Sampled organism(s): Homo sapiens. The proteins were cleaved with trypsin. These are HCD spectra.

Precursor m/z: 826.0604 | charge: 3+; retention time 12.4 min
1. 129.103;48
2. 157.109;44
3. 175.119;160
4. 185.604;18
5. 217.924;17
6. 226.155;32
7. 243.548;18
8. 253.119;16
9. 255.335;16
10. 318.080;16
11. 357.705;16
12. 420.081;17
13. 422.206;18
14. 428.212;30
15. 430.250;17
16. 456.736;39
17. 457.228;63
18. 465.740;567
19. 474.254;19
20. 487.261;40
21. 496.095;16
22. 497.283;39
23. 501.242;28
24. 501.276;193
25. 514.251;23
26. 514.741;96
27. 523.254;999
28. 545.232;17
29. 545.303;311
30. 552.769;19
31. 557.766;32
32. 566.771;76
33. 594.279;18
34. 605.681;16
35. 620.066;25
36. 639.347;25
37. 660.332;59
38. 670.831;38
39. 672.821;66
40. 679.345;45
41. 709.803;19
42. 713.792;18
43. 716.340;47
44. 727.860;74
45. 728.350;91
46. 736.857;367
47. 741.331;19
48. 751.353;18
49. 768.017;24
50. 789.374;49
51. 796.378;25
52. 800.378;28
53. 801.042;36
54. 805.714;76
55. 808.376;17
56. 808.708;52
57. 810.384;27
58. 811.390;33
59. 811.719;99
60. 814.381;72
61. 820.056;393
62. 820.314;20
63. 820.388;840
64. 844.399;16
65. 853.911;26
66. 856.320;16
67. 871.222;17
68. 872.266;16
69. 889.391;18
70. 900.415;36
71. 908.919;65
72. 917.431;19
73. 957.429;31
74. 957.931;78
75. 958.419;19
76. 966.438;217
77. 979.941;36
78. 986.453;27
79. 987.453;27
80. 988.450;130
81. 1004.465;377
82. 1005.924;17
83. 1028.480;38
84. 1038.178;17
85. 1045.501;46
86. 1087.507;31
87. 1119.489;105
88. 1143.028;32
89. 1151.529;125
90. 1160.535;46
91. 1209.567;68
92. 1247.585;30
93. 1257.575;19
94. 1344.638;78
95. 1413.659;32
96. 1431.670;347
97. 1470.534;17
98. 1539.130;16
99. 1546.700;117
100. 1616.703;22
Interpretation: RKTDRGTDDSPKDSQEDLQER
How sure: high, 99%
Close rivals: none
PTMs: none; Molecular formula: C97H162N34O42; Theoretical neutral mass: 2475.1586 Da; Precursor error: +0.3 ppm; Cleavages seen: 14 of 20; Precursor neutral mass: 2475.159 Da
Ion assignments: 157.109 y_1-H2O, 175.119 y_1, 226.155 PK internal, 357.705 b_6++, 428.212 DSPK internal, 456.736 b_8-H2O++, 457.228 b_8-NH3++, 465.740 b_8++, 501.276 b_4, 514.251 b_9-H2O++, 514.741 b_9-NH3++, 523.254 b_9++, 545.303 y_4, 557.766 b_10-H2O++, 566.771 b_10++, 660.332 y_5, 670.831 b_12-NH3++, 672.821 y_11++, 679.345 b_12++, 716.340 y_12++, 728.350 b_13-NH3++, 736.857 b_13++, 789.374 y_6, 820.056 precursor-H2O+++, 820.388 precursor-NH3+++, 844.399 b_15++, 908.919 b_16++, 917.431 y_7, 957.429 b_17-H2O++, 957.931 b_17-NH3++, 966.438 b_17++, 979.941 y_17-NH3++, 986.453 y_8-H2O, 987.453 y_8-H2O M+1, 988.450 y_17++, 1004.465 y_8, 1028.480 b_9-NH3, 1045.501 b_9, 1119.489 y_9, 1151.529 b_20++, 1160.535 y_20++, 1247.585 y_10, 1344.638 y_11, 1413.659 y_12-H2O, 1431.670 y_12, 1546.700 y_13